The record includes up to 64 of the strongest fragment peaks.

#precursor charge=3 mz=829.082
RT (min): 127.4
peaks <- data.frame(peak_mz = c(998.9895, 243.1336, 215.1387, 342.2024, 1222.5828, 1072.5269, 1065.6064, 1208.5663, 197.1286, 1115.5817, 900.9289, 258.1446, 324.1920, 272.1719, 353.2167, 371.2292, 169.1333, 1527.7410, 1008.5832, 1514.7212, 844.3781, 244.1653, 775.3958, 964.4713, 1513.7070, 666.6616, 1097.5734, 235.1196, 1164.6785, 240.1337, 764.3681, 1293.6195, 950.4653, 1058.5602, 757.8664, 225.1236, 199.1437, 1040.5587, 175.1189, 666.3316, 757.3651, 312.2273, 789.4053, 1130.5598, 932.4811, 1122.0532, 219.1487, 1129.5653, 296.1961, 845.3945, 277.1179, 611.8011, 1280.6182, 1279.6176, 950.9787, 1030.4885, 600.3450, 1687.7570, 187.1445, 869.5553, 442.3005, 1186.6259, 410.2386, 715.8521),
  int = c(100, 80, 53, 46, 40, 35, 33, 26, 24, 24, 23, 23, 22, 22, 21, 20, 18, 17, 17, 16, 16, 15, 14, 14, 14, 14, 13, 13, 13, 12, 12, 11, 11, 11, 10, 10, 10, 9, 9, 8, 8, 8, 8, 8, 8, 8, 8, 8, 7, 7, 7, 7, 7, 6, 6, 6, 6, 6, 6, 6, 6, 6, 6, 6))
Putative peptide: ELVFPVIC(+57.02)PHAPYTC(+71.04)SPNTLR
P(correct): 70%
Could also be: something unlisted, probability 30%
Neutral mass: 2484.224 Da
What each peak is: 175.1189 y1 | 600.3450 y5 | 1222.5828 y10 | 611.8011 y10^2 | 1293.6195 y11 | 715.8521 y12^2 | 1527.7410 y13 | 764.3681 y13^2 | 1687.7570 y14 | 844.3781 y14^2 | 900.9289 y15^2 | 950.4653 y16^2 | 998.9895 y17^2 | 1072.5269 y18^2 | 1122.0532 y19^2 | 243.1336 b2 | 342.2024 b3 | 225.1236 b2-18 | 324.1920 b3-18 | 215.1387 a2 | 169.1333 internal PV-28 | 197.1286 internal PV | 235.1196 internal PH

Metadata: Sample: Aquifex aeolicus. The peptides come from proteins digested with trypsin. Acquired on Q Exactive with HCD.